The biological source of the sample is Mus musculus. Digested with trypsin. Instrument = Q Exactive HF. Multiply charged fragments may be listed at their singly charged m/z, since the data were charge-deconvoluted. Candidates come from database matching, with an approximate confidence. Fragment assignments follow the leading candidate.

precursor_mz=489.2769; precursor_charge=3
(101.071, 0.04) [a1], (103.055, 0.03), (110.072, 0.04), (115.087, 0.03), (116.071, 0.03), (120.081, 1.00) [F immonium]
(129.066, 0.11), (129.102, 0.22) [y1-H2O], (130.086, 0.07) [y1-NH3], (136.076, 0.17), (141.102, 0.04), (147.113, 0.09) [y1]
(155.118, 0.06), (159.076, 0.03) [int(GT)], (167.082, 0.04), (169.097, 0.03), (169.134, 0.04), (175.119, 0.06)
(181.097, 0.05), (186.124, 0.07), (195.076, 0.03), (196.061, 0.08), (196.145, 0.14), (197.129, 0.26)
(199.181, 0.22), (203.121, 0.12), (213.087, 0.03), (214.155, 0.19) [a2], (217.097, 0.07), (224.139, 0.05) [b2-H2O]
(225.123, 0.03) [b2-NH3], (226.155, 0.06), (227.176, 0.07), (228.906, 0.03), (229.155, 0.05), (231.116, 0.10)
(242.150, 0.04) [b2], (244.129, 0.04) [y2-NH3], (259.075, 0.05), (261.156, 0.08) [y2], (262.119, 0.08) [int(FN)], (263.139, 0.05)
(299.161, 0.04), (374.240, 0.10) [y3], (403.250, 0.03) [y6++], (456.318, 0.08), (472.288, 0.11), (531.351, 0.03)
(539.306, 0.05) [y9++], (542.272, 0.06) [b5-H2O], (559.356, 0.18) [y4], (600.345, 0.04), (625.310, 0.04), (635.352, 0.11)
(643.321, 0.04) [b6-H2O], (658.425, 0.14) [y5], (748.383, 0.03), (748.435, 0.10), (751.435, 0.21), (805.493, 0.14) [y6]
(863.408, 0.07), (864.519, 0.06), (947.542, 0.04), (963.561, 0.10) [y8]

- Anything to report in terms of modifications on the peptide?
  Yes. To report: carbamidomethylation on K9.

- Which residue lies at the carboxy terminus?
  K, that is, lysine.

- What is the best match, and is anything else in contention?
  {"QIFNGTFVK[+57.0215]LNK": "90%"}